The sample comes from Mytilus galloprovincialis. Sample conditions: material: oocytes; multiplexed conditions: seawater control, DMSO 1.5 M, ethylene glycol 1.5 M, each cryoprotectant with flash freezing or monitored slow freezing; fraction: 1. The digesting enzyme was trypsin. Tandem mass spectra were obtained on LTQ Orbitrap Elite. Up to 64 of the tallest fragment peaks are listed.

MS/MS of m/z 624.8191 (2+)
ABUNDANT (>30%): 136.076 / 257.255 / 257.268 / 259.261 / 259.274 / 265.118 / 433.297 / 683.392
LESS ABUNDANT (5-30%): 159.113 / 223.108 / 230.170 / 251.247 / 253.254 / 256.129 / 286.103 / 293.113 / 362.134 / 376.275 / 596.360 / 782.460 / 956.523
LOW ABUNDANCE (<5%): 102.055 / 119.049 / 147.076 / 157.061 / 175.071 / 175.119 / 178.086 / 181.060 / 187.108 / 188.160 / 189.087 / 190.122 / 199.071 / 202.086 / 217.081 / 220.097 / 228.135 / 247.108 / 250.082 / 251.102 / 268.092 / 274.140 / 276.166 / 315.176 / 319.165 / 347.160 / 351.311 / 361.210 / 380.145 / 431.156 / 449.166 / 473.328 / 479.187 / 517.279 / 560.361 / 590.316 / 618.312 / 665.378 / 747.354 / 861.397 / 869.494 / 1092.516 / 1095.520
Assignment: YESSVSYGK(+229.16)
Match probability: 0.99
Also possible: none in contention
Modifications: a TMT 6/10/11-plex tag on K9; Chemical formula: C53[13C]4H86N11[15N]O19; Calculated monoisotopic mass: 1247.6237 Da; Precursor mass error: -0.0 ppm; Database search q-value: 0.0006; Residues the ladder does not order: Y1-E2
Fragment assignments: 102.055 (imm E), 136.076 (imm Y), 147.076 (int. SS-CO), 157.061 (int. SS-H2O), 159.113 (int. SV-CO), 175.071 (int. SS), 187.108 (int. SV), 189.087 (int. ES-CO), 199.071 (int. ES-H2O), 217.081 (int. ES), 223.108 (int. SY-CO), 230.170 (intact tag), 251.102 (int. SY), 256.129 (int. SSV-H2O), 265.118 (a_2+), 274.140 (int. SSV), 293.113 (b_2+), 362.134 (b_3-H2O+), 376.275 (y_1+), 380.145 (b_3+), 433.297 (y_2+), 449.166 (b_4-H2O+), 596.360 (y_3+), 665.378 (y_4-H2O+), 683.392 (y_4+), 782.460 (y_5+), 869.494 (y_6+), 956.523 (y_7+)